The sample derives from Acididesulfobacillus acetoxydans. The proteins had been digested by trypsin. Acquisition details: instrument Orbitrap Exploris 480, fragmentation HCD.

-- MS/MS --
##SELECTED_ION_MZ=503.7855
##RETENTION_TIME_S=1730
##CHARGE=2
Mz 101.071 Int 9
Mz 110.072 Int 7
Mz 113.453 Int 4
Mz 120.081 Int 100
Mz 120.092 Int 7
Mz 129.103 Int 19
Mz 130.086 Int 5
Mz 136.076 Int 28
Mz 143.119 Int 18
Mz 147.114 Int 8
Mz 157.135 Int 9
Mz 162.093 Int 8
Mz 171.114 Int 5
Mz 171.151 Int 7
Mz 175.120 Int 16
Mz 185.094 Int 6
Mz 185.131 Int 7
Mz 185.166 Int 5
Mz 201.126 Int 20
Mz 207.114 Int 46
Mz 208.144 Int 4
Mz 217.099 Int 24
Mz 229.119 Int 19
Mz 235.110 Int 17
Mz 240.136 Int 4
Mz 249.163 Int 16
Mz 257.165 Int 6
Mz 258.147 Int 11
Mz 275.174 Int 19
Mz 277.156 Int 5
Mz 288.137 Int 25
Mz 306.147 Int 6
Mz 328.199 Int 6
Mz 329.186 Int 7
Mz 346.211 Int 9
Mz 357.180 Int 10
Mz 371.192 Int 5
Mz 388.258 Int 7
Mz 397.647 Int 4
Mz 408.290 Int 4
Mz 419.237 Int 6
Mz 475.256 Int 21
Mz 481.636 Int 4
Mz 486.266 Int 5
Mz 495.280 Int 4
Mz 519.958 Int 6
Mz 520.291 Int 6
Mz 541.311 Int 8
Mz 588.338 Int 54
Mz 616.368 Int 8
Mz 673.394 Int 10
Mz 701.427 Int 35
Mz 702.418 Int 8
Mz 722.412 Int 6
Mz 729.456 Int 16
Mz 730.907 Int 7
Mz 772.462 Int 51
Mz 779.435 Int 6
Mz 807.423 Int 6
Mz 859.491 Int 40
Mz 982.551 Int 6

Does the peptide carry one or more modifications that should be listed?
No, none.

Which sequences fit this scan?
FSAIIEQAK
Certainty: 0.98
Other candidates: -

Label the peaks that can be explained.
120.081 (immonium F) | 588.338 (y5) | 772.462 (y7) | 207.114 (a2) | 859.491 (y8) | 701.427 (y6) | 288.137 (b3-H2O) | 217.099 (b2-H2O) | 475.256 (y4) | 201.126 (y2-NH3) | 129.103 (y1-H2O) | 235.110 (b2) | 157.135 (AI-CO internal) | 101.071 (immonium Q) | 346.211 (y3) | 147.114 (y1) | 185.131 (AI internal) | 329.186 (y3-NH3) | 306.147 (b3) | 419.237 (b4) | 328.199 (y3-H2O) | 130.086 (y1-NH3) | 371.192 (IEQ internal)

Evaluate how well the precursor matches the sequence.
Referenced to the computed m/z of 503.7820, the error is +6.9 ppm.